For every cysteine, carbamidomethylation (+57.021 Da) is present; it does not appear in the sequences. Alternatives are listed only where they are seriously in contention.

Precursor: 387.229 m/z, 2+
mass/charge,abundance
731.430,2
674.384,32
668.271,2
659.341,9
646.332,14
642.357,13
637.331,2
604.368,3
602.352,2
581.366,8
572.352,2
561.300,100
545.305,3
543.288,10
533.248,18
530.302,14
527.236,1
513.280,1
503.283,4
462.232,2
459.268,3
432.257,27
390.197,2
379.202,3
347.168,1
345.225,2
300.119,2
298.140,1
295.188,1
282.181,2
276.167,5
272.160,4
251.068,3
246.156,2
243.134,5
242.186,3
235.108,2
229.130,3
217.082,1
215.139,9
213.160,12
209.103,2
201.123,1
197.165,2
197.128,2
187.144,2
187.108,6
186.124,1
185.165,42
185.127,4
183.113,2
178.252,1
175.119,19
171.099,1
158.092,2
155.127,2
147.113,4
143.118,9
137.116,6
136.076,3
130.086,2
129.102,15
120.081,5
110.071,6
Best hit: VLESVAR, 99%
Formula: C33H60N10O11
Monoisotopic mass: 772.4443 Da
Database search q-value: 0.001
Neutral mass: 772.443 Da
Residues the ladder does not order: none
Fragment matches:
ion	m/z
y1+	175.119
y2+	246.156
y3+	345.225
y4+	432.257
y5+	561.300
y6+	674.384
b2+	213.160
y1-NH3+	158.092
y2-NH3+	229.130
y5-H2O+	543.288
a2+	185.165
int. SV	187.108
int. LE-CO	215.139
int. ES	217.082
int. LE	243.134

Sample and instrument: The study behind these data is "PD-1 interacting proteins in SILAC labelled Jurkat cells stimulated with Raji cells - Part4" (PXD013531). The biological material was derived from Homo sapiens. Experimental condition: strain: Jurkat T cells with heavy-labelled Raji B cells; material: PD-1-OST affinity-purified complexes from cell lysate; extract: Strep-Tactin affinity purification. Enzyme: trypsin. Spectrometer: Orbitrap Fusion Lumos. The software merged each recognised isotope cluster into one peak at charge 1.